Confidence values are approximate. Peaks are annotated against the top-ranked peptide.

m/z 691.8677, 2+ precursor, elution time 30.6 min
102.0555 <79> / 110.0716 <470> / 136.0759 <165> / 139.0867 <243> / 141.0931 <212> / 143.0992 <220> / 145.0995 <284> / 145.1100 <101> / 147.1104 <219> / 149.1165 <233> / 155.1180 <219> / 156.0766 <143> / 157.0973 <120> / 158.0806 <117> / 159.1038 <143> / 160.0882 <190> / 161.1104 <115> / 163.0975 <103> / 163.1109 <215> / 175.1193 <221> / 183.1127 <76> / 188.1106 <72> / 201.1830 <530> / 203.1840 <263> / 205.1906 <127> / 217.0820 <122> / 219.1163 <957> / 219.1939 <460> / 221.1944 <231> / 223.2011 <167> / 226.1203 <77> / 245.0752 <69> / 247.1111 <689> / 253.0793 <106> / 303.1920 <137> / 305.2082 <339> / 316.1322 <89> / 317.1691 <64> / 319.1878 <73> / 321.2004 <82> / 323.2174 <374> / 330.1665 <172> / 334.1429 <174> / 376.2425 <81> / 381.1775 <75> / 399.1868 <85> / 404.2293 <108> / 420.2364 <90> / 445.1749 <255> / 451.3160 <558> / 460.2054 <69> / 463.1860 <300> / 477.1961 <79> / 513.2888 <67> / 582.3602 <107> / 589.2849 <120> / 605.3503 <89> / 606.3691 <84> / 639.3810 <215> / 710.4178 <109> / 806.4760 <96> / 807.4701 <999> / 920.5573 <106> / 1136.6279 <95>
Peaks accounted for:
807.4701,y(5)
219.1163,a(2)
247.1111,b(2)
451.3160,y(1)
463.1860,b(4)
445.1749,b(4)-H2O
639.3810,y(3)
334.1429,b(3)
330.1665,internal SEL
710.4178,y(4)
582.3602,y(2)
920.5573,y(6)
1136.6279,y(8)
316.1322,b(3)-H2O
399.1868,b(4)-CH4SO
102.0555,imm. E
226.1203,internal PAG
183.1127,b(2)-CH4SO
Peptide: M(ox)VSELPAGMK(itraq8)
Probability correct: 99%
Chemical formula: C52[13C]7H103N14[15N]O18S2 | Precursor error: -3.2 ppm | Intensity explained: 39% | Protein match: Laminin subunit alpha (C7M84_002668, A0A423TQC0) | Organism: Penaeus vannamei

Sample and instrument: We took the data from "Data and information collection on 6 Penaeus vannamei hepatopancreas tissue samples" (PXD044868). Sample species: Penaeus vannamei. Enzymatic digestion was performed using trypsin. Instrument = Q Exactive HF.